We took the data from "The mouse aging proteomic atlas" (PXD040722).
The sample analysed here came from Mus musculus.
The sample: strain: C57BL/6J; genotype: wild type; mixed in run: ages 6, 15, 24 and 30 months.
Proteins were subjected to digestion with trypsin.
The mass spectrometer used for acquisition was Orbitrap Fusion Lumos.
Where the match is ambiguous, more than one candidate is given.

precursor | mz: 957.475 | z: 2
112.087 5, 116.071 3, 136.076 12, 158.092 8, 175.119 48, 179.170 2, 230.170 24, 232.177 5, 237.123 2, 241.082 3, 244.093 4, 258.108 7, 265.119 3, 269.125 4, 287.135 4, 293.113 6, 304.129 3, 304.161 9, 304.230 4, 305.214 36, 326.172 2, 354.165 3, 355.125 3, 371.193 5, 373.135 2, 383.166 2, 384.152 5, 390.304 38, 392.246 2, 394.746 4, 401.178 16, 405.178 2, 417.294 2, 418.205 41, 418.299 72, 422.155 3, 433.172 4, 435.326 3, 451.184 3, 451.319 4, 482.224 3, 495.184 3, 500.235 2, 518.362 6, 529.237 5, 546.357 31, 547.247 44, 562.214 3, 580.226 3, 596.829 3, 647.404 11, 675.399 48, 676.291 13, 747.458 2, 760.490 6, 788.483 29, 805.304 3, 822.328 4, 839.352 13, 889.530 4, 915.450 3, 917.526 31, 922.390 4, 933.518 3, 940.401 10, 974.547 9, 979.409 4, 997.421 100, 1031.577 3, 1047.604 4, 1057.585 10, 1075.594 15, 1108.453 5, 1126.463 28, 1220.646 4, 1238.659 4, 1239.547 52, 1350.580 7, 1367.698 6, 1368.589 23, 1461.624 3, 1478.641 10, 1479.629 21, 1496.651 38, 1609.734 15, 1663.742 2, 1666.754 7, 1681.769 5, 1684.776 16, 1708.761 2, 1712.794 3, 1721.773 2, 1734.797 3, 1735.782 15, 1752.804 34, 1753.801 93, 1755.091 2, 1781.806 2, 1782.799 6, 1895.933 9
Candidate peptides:
  (+304.21)-LQELEGTYEENER: 0.99
Modifications: a TMTpro tag on the N-terminus; Formula: C75[13C]7H129N19[15N]2O31; Share of listed intensity explained: 74%; Cleavages seen: 12 of 12; From protein: Laminin subunit beta-2 (Lamb2, Q61292); Observed mass: 1912.935 Da; Stretches of unproven order: none
Identified fragments: 175.119 -> y1; 304.161 -> y2; 418.205 -> y3; 547.247 -> y4; 676.291 -> y5; 839.352 -> y6; 940.401 -> y7; 997.421 -> y8; 1126.463 -> y9; 1239.547 -> y10; 1368.589 -> y11; 1496.651 -> y12; 418.299 -> b1; 546.357 -> b2; 675.399 -> b3; 788.483 -> b4; 917.526 -> b5; 974.547 -> b6; 1075.594 -> b7; 1238.659 -> b8; 1367.698 -> b9; 158.092 -> y1-NH3; 287.135 -> y2-NH3; 401.178 -> y3-NH3; 529.237 -> y4-H2O; 822.328 -> y6-NH3; 922.390 -> y7-H2O; 979.409 -> y8-H2O; 1108.453 -> y9-H2O; 1350.580 -> y11-H2O; 1478.641 -> y12-H2O; 1479.629 -> y12-NH3; 1057.585 -> b7-H2O; 1220.646 -> b8-H2O; 390.304 -> a1; 518.362 -> a2; 647.404 -> a3; 760.490 -> a4; 889.530 -> a5; 1047.604 -> a7; 237.123 -> TY-CO internal; 244.093 -> EN internal; 258.108 -> QE internal; 265.119 -> TY internal; 293.113 -> YE internal; 355.125 -> EEN-H2O internal; 371.193 -> QEL internal; 373.135 -> EEN internal; 422.155 -> YEE internal; 451.184 -> EGTY internal; 500.235 -> QELE internal; 112.087 -> imm(R-NH3); 136.076 -> imm(Y); 305.214 -> tag ion